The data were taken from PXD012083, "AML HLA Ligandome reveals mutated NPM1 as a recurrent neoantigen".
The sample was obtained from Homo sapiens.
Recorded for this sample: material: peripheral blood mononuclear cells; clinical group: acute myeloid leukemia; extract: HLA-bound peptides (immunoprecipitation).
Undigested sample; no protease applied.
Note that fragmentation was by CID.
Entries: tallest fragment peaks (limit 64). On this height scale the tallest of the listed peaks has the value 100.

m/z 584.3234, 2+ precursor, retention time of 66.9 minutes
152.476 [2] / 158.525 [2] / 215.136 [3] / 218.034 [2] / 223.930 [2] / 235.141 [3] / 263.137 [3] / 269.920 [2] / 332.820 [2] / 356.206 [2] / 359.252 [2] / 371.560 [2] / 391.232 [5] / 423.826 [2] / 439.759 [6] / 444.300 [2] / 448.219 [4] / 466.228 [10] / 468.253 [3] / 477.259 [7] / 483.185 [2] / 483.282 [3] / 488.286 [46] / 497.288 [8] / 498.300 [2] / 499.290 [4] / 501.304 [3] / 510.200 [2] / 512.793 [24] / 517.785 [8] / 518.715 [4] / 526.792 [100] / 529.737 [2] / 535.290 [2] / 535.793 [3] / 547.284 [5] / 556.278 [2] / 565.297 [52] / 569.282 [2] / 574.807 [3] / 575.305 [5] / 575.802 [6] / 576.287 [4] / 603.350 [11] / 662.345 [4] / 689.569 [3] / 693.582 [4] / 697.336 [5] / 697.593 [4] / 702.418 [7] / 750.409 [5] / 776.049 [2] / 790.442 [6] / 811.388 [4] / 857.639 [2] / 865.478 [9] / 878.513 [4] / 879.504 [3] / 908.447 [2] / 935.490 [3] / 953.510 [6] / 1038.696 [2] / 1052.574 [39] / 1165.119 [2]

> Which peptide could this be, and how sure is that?
SSKYVPKYVP (prob. 0.99)

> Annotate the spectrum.
215.136  y2
235.141  internal YV-28
263.137  internal YV
391.232  internal KYV
448.219  b4-18
466.228  b4
468.253  b8-18(2+)
477.259  b8(2+)
488.286  y4-18
497.288  y8(2+)
517.785  b9-18(2+)
526.792  b9(2+)
547.284  b5-18
565.297  b5
575.802  precursor-17(2+)
603.350  y5
662.345  b6
702.418  y6
790.442  b7
865.478  y7
935.490  b8-18
953.510  b8
1052.574  b9